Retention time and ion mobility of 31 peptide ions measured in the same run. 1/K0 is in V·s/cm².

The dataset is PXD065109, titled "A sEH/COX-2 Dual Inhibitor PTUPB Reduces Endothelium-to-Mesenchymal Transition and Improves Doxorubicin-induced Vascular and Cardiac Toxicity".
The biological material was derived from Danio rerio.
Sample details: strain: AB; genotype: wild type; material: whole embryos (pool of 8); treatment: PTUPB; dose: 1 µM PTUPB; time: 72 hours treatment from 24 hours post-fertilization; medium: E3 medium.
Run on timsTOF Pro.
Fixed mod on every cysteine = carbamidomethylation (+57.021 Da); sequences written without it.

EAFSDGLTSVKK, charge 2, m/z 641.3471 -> 1/K0 0.923, RT 28.7 min
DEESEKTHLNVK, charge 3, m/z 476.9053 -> 1/K0 0.761, RT 20.2 min
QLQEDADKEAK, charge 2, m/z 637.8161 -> 1/K0 0.924, RT 17.7 min
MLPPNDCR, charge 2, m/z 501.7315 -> 1/K0 0.794, RT 22.0 min
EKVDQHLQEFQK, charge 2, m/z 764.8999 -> 1/K0 0.975, RT 24.4 min
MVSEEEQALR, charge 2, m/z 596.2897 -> 1/K0 0.843, RT 25.5 min
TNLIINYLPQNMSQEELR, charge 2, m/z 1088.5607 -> 1/K0 1.172, RT 66.9 min
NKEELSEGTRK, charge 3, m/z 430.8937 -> 1/K0 0.717, RT 15.5 min
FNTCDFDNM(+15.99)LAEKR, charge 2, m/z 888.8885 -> 1/K0 1.075, RT 62.5 min
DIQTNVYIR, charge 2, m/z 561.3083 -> 1/K0 0.858, RT 50.4 min
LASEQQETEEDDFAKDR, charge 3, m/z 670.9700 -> 1/K0 0.879, RT 56.5 min
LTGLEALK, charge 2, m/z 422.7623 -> 1/K0 0.769, RT 34.3 min
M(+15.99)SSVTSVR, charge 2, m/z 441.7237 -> 1/K0 0.764, RT 19.1 min
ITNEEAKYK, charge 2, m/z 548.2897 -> 1/K0 0.861, RT 18.0 min
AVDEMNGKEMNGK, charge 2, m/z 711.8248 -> 1/K0 0.946, RT 20.5 min
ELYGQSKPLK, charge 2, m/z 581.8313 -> 1/K0 0.885, RT 23.2 min
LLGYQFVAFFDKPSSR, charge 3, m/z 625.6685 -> 1/K0 0.869, RT 68.4 min
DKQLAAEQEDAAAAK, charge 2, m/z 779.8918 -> 1/K0 1.063, RT 21.4 min
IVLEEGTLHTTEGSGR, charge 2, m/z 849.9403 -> 1/K0 1.069, RT 62.9 min
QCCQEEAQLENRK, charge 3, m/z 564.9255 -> 1/K0 0.825, RT 20.6 min
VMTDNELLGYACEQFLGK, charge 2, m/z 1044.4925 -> 1/K0 1.167, RT 67.3 min
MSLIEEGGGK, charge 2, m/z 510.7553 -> 1/K0 0.800, RT 29.0 min
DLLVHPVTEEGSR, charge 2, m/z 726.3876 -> 1/K0 0.969, RT 64.4 min
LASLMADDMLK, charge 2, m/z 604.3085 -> 1/K0 0.909, RT 65.0 min
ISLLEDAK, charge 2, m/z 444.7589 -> 1/K0 0.764, RT 33.6 min
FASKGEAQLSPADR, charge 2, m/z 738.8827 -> 1/K0 0.988, RT 23.8 min
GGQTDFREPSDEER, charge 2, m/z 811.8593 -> 1/K0 0.988, RT 22.4 min
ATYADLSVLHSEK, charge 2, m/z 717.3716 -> 1/K0 1.012, RT 67.6 min
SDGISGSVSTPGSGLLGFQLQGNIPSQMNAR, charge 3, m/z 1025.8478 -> 1/K0 1.013, RT 66.2 min
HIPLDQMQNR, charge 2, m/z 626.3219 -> 1/K0 0.904, RT 26.9 min
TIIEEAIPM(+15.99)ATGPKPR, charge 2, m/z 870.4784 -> 1/K0 1.134, RT 67.5 min